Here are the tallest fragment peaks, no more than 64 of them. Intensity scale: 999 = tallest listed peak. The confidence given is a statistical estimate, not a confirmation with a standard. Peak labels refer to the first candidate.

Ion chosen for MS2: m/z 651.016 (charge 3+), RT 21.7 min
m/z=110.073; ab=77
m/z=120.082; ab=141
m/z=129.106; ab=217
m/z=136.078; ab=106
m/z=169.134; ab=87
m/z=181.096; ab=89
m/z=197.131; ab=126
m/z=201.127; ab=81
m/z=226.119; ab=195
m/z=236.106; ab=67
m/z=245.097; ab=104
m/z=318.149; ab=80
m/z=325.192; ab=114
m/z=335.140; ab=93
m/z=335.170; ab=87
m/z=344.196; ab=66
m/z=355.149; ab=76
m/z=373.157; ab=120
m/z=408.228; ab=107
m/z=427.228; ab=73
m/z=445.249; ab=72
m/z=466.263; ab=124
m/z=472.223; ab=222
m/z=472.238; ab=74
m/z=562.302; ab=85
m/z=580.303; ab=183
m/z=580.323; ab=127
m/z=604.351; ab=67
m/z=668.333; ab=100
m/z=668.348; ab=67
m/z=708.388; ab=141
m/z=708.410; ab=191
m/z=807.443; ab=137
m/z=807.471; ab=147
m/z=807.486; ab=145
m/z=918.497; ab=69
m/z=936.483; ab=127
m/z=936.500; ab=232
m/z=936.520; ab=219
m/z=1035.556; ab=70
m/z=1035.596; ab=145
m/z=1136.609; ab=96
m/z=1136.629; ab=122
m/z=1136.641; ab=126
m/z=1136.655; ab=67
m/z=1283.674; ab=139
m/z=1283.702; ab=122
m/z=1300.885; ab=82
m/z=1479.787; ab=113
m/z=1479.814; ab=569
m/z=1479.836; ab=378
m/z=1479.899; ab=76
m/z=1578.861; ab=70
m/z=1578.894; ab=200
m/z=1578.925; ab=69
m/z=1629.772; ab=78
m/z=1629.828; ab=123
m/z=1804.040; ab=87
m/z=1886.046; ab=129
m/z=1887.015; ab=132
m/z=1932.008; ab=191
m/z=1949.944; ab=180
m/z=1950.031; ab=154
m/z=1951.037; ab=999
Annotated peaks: y4 (466.263), y5 (580.303), y6 (708.410), y7 (807.471), y8 (936.520), y9 (1035.596), y10 (1136.629), y11 (1283.702), y13 (1479.814), y14 (1578.894), b2 (245.097), b3 (373.157), b4 (472.223), b6 (668.348), y8-H2O (918.497), b2-CH4SO (181.096), b3-H2O (355.149), b4-CH4SO (408.228), b6-CH4SO (604.351), precursor (1951.037), int(PVF) (344.196), int(PVFT) (445.249), immonium F (120.082), immonium Y (136.078)
Call: M[Oxidation]PQVPVFTVEVKNYGVK, 0.99
Chemical formula: C90H143N21O25S
Backbone bonds with an ion: 11 of 16
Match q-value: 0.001
Protein: Interferon gamma receptor 1 (IFNGR1, P15260)
Residues: 53-69
Taxon: Homo sapiens
Neutral mass: 1950.026 Da
Order not fixed by the main ion series: M1-P2, P5-V6, Y14-K17

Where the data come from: Source organism: Homo sapiens. Conditions of this sample: run type: fraction series; strain: IHW09072; material: HLA-homozygous B lymphoblastoid cells; medium: RPMI with 15% fetal bovine serum and sodium pyruvate; extract: HLA-DQ-bound peptides (SPVL3 antibody affinity eluate); fraction: RP-HPLC fraction 23. These peptides were analyzed without prior protease digestion. The mass spectrometer used for acquisition was TripleTOF 5600.